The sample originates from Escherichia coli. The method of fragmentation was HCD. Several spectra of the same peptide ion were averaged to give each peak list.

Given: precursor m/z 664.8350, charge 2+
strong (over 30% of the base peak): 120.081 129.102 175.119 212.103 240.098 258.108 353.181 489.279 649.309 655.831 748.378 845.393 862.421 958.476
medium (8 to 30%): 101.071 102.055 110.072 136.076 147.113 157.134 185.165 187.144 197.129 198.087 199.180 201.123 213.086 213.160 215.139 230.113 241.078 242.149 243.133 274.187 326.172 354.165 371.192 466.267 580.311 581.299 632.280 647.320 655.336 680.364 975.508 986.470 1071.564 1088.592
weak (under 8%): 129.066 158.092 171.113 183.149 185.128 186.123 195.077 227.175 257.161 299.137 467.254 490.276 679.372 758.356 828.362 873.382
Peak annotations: 175.119 is y1, 274.187 is y2, 489.279 is y4, 649.309 is y5, 748.378 is y6, 862.421 is y7, 975.508 is y8, 1088.592 is y9, 241.078 is b2, 354.165 is b3, 467.254 is b4, 581.299 is b5, 680.364 is b6, 158.092 is y1-NH3, 257.161 is y2-NH3, 632.280 is y5-NH3, 845.393 is y7-NH3, 958.476 is y8-NH3, 1071.564 is y9-NH3, 213.086 is a2, 326.172 is a3, 655.831 is p-H2O^2, 199.180 is internal-IL-CO, 215.139 is internal-EI-CO, 227.175 is internal-IL, 243.133 is internal-EI, 101.071 is imm(Q), 102.055 is imm(E), 490.276 is y4 isotope
Peptide candidates:
#1 Q[Gln->pyro-Glu]EILNVC[Carbamidomethyl]SQVR (prob. 99%)
Chemical formula: C55H93N17O19S | Calculated monoisotopic mass: 1327.6554 Da | Intensity explained: 50% | From protein: Magnesium-transporting ATPase, P-type 1 (mgtA, P0ABB8) | Species: Escherichia coli | Residues the ladder does not order: Q1-E2, S8-Q9